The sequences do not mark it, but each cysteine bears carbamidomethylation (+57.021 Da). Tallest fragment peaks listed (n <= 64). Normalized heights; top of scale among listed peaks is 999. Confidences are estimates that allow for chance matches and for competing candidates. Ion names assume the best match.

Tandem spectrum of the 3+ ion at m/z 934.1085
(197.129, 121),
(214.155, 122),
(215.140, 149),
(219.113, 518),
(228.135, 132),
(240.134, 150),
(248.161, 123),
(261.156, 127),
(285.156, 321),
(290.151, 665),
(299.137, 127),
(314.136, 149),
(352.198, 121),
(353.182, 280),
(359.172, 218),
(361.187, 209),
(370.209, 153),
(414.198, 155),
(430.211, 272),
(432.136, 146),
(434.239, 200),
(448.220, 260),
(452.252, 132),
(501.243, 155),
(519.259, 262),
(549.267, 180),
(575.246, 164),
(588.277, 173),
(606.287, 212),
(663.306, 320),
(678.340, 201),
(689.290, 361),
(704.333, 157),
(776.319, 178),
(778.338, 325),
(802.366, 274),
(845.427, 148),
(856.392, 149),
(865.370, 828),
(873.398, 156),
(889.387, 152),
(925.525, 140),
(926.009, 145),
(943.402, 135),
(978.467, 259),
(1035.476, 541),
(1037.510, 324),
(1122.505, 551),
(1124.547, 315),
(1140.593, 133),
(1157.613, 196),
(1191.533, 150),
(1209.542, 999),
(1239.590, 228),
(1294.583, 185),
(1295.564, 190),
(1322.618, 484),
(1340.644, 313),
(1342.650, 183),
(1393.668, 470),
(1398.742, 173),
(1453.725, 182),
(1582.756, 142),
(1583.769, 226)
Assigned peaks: 248.161 [y2 +TK]; 434.239 [y3 +W]; 549.267 [y4 +D]; 663.306 [y5 +N]; 778.338 [y6 +D]; 865.370 [y7 +S]; 978.467 [y8 +I]; 1035.476 [y9 +G]; 1122.505 [y10 +S]; 1209.542 [y11 +S]; 1322.618 [y12 +I]; 1393.668 [y13 +A]; 219.113 [b2 +AF]; 290.151 [b3 +A]; 361.187 [b4 +A]; 448.220 [b5 +S]; 519.259 [b6 +A]; 606.287 [b7 +S]; 1294.583 [b13]; 1191.533 [y11-18]; 430.211 [b5-18]; 501.243 [b6-18]; 588.277 [b7-18]; 228.135 [int NL]; 314.136 [int PDT]; 432.136 [int SDND]; 575.246 [int PDTFN]; 689.290 [int PDTFNN]
Assignment: AFAASASPDTFNNLAISSGISDNDWTK
Certainty: near certain, 99%
Alternatives: n/a
Monoisotopic mass: 2799.2988 Da
Precursor error: +1.7 ppm
Explained intensity: 58%
Cleavages seen: 19 of 26
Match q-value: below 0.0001
Stretches of unproven order: A1-F2, P8-N13, T26-K27
Likely also present: NGIELTDSPYVVLCMR, 2+, precursor 933.96. Ions: 285.156 [b3]; 414.198 [b4]; 678.340 [y5]; 1239.590 [y10]; 1340.644 [y11]; 1453.725 [y12]; 1582.756 [y13]

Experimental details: Proteins were proteolysed with trypsin. Note that fragmentation was by HCD.